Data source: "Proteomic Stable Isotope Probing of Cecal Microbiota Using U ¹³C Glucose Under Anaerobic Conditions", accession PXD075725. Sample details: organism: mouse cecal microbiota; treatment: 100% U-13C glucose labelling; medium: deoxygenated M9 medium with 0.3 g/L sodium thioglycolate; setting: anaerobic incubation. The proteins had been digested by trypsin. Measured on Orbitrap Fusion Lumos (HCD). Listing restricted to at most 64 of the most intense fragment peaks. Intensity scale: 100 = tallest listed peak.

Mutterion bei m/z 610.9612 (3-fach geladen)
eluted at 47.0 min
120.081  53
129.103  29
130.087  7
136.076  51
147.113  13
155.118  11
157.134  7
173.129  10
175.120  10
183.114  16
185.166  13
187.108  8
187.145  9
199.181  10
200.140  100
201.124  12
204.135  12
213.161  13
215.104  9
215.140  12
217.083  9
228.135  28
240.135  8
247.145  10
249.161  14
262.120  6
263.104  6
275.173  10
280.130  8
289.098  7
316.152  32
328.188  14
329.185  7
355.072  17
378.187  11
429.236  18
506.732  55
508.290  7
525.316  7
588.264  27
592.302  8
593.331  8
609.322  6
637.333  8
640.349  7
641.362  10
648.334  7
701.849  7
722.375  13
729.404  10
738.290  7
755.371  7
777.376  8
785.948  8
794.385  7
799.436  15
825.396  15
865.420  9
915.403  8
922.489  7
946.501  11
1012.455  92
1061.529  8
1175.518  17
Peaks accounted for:
147.113	y1 +K
204.135	y2 +G
275.173	y3 +A
525.316	y5 +HI
640.349	y6 +D
755.371	y7 +D
378.187	y7^2+
915.403	y8 +C(+57.02)
1012.455	y9 +P
506.732	y9^2+
1175.518	y10 +Y
588.264	y10^2+
228.135	b2 +NL
329.185	b3 +T
129.103	y1-18
130.087	y1-17
187.108	y2-17
508.290	y5-17
200.140	a2
185.166	VL-28 internal
187.145	LT-28 internal
213.161	VL internal
215.104	DV internal
215.140	LT internal
217.083	TD internal
316.152	TDV internal
328.188	DVL internal
429.236	LTDV internal
738.290	PC(+57.02)DDHI internal
136.076	Imm-Y
Top candidate: NLTDVLYPC(+57.02)DDHIAGK
Assignment confidence: almost certain
Competing matches: none close
PTMs: carbamidomethylation on C9 | Chemical formula: C79H123N21O27S | Calculated monoisotopic mass: 1829.8618 Da | Backbone bonds with an ion: 11 of 15 | Neutral mass: 1829.862 Da | Residues whose order the peaks leave open: N1-L2, D4-L6, H12-I13